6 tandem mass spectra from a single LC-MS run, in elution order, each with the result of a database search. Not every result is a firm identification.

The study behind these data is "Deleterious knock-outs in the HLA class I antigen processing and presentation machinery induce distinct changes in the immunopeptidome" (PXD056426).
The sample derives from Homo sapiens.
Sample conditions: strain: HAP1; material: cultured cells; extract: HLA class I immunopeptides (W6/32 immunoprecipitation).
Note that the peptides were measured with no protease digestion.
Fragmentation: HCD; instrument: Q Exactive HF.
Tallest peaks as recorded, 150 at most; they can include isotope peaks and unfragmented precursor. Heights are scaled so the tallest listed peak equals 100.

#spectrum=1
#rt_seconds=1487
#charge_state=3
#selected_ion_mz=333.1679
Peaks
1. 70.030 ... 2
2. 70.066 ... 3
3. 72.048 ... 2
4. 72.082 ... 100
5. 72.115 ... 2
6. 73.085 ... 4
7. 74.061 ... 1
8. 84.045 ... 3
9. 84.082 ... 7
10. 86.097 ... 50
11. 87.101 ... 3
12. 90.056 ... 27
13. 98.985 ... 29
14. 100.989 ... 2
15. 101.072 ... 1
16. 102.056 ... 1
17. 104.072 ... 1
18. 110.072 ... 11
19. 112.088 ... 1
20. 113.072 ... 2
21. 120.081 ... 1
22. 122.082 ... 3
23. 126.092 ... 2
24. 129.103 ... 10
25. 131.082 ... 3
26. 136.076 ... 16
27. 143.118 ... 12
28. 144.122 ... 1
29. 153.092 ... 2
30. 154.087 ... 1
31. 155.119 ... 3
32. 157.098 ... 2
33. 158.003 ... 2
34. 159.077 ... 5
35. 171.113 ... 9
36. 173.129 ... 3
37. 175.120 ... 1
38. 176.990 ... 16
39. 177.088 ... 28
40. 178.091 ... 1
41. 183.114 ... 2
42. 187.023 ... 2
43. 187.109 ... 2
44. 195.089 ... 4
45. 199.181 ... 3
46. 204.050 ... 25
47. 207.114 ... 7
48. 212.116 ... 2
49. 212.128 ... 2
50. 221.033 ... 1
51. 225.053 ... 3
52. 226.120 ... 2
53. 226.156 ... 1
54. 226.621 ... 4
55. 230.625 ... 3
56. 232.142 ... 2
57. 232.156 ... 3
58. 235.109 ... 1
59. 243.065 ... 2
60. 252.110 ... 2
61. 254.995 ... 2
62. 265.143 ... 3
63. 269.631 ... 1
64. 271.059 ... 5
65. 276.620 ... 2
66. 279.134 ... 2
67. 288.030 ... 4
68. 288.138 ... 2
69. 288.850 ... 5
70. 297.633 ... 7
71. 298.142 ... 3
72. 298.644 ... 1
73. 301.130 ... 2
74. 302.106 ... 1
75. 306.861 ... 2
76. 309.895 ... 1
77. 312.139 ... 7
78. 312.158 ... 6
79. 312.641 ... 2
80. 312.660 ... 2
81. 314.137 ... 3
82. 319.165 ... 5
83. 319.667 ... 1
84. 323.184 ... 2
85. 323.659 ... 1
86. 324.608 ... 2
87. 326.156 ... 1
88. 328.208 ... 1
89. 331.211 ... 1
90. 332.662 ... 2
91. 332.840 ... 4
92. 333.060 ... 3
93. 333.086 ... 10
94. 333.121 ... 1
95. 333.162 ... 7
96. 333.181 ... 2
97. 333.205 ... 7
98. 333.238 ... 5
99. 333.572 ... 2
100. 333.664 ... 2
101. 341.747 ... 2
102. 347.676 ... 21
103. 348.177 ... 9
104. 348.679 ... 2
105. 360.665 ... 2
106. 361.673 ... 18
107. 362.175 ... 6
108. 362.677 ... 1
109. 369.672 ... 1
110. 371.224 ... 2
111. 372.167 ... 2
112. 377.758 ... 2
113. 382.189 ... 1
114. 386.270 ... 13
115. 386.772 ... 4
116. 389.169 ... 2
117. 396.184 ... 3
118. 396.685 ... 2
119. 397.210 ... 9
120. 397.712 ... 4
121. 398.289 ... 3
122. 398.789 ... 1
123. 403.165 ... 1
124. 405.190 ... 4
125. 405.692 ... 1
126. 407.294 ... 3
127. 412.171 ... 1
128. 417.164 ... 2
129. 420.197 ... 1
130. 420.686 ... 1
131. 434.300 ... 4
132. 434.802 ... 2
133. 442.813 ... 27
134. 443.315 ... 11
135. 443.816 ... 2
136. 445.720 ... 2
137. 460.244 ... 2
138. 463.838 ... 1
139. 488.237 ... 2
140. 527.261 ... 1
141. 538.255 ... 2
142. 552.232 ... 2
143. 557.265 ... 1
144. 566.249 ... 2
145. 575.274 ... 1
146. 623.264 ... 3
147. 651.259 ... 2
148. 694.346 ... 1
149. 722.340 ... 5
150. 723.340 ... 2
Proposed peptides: not identified

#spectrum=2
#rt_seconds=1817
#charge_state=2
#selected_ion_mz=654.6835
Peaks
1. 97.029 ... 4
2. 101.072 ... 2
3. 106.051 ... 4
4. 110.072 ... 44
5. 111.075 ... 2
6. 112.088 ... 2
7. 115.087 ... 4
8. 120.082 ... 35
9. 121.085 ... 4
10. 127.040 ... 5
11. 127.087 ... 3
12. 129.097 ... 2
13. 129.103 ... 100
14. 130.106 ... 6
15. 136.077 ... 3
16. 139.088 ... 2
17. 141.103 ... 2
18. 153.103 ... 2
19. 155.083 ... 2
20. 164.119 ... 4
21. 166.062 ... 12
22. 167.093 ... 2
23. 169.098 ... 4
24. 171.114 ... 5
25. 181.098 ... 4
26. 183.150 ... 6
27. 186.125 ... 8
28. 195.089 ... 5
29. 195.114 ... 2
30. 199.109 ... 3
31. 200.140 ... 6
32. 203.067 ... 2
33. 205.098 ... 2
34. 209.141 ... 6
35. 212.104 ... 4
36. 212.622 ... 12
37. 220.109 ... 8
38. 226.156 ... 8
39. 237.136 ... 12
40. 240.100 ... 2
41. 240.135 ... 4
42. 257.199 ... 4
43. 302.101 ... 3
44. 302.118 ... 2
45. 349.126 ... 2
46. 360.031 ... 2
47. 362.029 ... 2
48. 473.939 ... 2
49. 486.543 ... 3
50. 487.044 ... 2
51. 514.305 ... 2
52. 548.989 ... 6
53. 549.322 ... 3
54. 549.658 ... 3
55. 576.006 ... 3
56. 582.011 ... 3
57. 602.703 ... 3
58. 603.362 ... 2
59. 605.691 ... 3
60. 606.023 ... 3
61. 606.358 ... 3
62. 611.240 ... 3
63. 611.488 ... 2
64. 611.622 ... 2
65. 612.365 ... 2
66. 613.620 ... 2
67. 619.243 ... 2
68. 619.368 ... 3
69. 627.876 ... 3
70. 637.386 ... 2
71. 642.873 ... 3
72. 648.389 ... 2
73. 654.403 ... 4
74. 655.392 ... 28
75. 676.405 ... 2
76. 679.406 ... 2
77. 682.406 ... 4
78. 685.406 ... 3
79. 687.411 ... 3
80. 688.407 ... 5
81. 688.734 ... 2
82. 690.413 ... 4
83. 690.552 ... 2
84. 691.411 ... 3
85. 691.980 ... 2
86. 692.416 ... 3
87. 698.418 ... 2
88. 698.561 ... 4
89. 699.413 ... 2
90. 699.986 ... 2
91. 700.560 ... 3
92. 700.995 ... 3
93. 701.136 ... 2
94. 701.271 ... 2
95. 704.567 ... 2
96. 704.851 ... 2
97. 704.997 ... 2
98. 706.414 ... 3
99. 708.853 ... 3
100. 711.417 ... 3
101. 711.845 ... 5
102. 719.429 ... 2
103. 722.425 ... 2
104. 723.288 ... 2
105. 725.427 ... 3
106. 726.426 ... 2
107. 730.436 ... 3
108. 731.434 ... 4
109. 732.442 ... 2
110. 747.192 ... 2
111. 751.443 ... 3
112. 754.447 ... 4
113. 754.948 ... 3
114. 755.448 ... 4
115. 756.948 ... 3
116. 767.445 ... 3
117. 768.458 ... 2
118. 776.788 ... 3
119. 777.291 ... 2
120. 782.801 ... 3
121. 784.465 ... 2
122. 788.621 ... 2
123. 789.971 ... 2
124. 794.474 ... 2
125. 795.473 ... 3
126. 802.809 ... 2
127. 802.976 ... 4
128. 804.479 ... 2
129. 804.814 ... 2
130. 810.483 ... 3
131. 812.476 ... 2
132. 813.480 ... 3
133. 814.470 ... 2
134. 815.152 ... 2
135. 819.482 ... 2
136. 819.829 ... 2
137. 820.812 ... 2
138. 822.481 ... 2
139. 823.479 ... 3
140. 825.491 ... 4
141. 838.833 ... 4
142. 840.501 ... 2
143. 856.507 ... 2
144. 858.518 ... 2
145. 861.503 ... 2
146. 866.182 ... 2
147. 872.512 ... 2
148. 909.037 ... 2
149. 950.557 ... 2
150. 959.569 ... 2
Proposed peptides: unknown

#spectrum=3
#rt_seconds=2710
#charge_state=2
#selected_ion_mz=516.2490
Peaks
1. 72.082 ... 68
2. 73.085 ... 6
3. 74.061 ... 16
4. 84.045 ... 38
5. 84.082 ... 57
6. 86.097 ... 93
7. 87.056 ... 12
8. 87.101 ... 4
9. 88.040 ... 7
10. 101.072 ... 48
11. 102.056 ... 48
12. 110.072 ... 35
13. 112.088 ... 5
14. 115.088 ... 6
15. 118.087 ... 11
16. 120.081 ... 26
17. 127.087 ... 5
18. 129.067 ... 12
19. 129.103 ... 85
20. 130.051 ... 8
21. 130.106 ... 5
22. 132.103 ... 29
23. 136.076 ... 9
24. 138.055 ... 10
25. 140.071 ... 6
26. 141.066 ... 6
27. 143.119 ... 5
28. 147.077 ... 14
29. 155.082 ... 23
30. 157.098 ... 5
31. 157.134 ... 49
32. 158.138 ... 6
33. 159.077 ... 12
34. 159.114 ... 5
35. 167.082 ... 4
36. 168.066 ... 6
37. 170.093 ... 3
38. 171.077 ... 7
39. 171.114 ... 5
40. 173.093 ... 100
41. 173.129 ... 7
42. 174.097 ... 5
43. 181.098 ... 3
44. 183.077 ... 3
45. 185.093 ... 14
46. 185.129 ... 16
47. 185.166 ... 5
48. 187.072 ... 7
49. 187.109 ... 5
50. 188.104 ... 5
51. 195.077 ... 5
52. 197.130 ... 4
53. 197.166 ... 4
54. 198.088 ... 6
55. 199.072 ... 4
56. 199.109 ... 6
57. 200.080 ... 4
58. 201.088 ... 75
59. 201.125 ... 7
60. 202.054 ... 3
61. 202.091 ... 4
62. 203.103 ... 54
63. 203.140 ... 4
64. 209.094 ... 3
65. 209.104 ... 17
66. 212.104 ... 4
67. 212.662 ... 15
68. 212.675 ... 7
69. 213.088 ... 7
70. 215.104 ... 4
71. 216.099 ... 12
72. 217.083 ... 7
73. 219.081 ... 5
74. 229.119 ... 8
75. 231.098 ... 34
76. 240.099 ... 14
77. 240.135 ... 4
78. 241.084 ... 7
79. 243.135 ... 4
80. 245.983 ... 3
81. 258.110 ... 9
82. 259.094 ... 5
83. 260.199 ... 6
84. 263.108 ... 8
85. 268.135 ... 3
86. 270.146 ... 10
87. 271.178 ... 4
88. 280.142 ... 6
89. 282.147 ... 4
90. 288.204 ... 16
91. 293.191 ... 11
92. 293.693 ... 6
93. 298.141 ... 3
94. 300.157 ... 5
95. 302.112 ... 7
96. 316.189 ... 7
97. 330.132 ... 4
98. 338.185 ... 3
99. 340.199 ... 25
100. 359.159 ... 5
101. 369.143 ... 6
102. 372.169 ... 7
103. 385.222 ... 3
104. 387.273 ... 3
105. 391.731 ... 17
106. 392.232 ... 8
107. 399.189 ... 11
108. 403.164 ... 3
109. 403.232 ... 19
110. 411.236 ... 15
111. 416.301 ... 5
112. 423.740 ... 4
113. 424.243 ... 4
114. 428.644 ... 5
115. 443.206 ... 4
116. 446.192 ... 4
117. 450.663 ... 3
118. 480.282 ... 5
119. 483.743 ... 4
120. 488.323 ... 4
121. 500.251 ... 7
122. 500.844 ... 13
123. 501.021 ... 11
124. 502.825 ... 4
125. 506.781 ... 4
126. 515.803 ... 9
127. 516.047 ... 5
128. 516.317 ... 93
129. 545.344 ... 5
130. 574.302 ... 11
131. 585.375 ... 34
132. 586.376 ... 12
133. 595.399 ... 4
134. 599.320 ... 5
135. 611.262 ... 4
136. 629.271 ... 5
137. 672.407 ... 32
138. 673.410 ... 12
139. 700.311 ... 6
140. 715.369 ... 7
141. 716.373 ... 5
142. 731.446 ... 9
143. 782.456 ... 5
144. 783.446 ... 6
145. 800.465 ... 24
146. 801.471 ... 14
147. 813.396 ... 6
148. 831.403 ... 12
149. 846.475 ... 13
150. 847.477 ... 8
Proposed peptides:
- AEEQYAHAL 90%
Calculated monoisotopic mass: 1030.4720 Da; Order not shown by the fragments: A1-E2
Peak identities:
* 132.103 = y1+
* 203.140 = y2+
* 340.199 = y3+
* 411.236 = y4+
* 574.302 = y5+
* 831.403 = y7+
* 201.088 = b2+
* 330.132 = b3+
* 185.129 = y2-H2O+
* 813.396 = y7-H2O+
* 183.077 = b2-H2O+
* 173.093 = a2+
* 280.142 = internal-AHA
* 372.169 = internal-YAH
* 443.206 = internal-YAHA
* 84.045 = immonium E-H2O
* 86.097 = immonium L/I
* 101.072 = immonium Q
* 102.056 = immonium E
* 110.072 = immonium H
* 136.076 = immonium Y
* 87.101 = immonium L/I 13C
* 174.097 = a2+ 13C
* 202.091 = b2+ 13C

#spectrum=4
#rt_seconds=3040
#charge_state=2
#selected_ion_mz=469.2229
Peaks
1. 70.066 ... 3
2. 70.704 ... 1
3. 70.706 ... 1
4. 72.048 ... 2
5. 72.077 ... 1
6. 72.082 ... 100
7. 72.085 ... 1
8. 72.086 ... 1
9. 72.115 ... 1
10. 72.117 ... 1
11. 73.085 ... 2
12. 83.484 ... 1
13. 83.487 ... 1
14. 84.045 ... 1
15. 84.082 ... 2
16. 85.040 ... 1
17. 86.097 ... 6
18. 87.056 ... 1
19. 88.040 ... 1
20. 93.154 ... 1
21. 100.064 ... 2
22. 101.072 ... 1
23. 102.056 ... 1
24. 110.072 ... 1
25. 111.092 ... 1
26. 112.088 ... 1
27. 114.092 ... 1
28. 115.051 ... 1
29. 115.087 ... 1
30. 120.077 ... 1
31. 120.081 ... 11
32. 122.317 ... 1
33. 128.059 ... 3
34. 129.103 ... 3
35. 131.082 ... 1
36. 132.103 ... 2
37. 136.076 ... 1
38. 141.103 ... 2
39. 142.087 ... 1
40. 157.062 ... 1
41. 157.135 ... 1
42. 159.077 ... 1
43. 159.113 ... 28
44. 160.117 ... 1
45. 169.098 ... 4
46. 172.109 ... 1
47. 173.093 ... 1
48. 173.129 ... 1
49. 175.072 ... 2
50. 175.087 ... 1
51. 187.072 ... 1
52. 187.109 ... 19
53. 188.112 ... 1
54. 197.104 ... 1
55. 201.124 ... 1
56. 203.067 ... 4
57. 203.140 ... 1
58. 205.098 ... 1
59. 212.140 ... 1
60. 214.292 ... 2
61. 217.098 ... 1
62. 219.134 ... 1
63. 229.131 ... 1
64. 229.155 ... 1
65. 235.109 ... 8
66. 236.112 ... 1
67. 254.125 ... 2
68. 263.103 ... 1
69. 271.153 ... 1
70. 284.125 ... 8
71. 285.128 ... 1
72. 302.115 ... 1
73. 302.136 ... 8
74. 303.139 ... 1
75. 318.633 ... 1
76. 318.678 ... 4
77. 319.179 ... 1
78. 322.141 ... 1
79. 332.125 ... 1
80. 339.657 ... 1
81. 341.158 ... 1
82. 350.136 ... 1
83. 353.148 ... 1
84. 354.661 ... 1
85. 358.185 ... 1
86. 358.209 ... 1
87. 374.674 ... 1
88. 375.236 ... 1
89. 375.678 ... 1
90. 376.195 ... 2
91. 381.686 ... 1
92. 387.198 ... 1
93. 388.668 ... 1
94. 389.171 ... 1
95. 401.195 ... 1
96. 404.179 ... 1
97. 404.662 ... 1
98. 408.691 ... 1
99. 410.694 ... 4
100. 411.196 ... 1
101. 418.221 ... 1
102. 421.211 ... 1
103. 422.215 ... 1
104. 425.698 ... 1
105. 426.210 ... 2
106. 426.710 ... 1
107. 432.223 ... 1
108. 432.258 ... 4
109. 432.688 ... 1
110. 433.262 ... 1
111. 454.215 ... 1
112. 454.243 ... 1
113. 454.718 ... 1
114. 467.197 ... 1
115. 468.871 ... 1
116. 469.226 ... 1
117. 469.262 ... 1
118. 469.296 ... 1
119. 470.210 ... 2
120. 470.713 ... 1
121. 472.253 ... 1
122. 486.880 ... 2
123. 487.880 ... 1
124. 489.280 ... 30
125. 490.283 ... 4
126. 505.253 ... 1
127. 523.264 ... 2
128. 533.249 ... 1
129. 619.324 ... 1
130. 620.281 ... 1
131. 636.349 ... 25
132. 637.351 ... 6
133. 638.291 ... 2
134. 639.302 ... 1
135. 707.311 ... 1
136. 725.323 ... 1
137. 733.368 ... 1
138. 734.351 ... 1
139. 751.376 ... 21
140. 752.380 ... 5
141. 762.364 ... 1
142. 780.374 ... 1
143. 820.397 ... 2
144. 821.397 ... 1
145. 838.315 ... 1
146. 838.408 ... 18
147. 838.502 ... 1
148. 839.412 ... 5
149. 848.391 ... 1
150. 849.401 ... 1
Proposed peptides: no reliable match
Some peaks fit a peptide that may have been co-isolated: VSDFGGRSL, charge 2, m/z 469.24; its peaks: y1+ 132.103, b2+ 187.109, y2+ 219.134, b3+ 302.136, y3+ 375.236, y4+ 432.258, y5+ 489.280, y6+ 636.349, y7+ 751.376, y8+ 838.408

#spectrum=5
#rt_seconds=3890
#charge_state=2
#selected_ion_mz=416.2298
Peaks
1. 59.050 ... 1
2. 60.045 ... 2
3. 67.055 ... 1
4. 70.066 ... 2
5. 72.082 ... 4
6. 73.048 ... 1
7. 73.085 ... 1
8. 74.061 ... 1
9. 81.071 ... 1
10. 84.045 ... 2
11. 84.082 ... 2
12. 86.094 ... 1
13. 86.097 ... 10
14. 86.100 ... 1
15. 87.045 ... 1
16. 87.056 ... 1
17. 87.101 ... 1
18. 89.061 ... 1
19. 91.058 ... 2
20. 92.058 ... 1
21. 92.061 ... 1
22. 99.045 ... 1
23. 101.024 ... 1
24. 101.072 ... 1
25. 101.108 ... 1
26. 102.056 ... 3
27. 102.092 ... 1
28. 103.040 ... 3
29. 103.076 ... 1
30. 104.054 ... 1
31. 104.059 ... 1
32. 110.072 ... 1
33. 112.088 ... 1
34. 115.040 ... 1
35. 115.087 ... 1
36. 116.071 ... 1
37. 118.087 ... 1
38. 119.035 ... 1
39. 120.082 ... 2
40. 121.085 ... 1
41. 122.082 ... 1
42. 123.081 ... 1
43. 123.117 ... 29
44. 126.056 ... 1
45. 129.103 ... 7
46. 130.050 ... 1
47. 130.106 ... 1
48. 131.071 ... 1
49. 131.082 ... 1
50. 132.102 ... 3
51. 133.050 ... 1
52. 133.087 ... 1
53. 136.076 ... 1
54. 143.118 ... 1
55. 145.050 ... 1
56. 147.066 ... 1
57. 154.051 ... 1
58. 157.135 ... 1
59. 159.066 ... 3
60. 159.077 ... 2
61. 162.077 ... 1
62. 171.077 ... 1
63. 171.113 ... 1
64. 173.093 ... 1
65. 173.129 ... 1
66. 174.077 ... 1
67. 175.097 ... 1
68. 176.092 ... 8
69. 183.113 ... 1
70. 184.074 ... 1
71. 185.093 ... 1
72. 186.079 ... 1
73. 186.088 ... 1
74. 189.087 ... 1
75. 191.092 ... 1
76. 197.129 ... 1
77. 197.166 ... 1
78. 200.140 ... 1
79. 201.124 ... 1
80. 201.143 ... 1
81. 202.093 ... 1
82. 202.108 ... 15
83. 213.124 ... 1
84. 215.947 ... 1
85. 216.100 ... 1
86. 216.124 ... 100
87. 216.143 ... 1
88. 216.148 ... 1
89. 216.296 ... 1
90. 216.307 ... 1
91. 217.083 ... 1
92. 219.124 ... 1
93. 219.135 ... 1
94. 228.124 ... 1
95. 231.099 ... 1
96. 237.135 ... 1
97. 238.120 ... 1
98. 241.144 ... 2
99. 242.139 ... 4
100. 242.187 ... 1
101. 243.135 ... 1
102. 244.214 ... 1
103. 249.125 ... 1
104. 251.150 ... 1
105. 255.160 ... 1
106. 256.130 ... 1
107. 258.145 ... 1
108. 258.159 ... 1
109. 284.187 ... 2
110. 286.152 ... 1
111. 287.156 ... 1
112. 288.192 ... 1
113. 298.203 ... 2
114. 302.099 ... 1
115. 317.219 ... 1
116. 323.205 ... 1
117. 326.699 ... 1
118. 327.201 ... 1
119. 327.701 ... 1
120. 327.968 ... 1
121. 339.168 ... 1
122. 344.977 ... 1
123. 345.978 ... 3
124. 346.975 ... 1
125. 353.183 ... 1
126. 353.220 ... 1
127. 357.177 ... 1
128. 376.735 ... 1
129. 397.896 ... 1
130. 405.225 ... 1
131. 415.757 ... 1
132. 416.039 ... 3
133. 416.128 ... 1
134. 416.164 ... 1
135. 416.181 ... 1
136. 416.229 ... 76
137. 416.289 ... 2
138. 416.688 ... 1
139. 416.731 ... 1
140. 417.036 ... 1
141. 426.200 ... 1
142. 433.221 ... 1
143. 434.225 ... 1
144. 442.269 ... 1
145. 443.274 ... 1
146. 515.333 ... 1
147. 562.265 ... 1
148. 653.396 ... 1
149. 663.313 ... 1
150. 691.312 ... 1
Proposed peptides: unidentified

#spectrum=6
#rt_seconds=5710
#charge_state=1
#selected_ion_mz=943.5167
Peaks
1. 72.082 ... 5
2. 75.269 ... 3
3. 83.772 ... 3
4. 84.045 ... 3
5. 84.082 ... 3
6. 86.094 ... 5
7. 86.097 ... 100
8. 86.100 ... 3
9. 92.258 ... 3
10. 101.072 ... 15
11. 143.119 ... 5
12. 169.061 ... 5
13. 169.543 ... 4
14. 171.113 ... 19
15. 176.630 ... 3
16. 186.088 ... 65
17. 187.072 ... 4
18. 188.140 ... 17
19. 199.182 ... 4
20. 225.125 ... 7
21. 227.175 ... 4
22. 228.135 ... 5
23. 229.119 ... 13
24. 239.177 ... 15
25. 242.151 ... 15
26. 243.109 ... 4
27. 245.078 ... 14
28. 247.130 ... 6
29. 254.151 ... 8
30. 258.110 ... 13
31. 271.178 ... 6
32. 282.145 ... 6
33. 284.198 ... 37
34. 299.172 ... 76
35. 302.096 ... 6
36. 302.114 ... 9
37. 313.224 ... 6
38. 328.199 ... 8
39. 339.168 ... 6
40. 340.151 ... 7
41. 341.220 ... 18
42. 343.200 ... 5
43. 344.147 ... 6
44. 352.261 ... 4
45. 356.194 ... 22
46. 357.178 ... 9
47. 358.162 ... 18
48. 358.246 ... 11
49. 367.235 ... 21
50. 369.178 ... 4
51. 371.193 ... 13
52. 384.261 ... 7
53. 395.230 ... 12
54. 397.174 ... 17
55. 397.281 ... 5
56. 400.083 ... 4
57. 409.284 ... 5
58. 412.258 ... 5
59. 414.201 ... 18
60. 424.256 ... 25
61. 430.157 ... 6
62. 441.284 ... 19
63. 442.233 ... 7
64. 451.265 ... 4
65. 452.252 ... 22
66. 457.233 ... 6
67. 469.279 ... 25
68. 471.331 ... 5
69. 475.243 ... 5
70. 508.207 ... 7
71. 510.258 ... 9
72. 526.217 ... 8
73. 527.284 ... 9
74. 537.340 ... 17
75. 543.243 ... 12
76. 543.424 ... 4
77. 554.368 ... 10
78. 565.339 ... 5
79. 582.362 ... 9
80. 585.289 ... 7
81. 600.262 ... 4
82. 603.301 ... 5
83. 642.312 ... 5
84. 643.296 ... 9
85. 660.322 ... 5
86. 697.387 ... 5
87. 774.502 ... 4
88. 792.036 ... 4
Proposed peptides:
- GLIGQLDEV 95%
Calculated monoisotopic mass: 942.5022 Da; Order not shown by the fragments: G1-L2, E8-V9
Peak identities:
* 247.130 = y2+
* 475.243 = y4+
* 603.301 = y5+
* 660.322 = y6+
* 171.113 = b2+
* 284.198 = b3+
* 341.220 = b4+
* 469.279 = b5+
* 582.362 = b6+
* 697.387 = b7+
* 229.119 = y2-H2O+
* 344.147 = y3-H2O+
* 457.233 = y4-H2O+
* 585.289 = y5-H2O+
* 642.312 = y6-H2O+
* 643.296 = y6-NH3+
* 451.265 = b5-H2O+
* 452.252 = b5-NH3+
* 565.339 = b6-NH3+
* 143.119 = a2+
* 313.224 = a4+
* 441.284 = a5+
* 554.368 = a6+
* 299.172 = internal-IGQ
* 340.151 = internal-LDE-H2O
* 357.178 = internal-QLD
* 358.162 = internal-LDE
* 412.258 = internal-LIGQ
* 414.201 = internal-GQLD
* 72.082 = immonium V
* 84.045 = immonium E-H2O
* 86.097 = immonium L/I
* 101.072 = immonium Q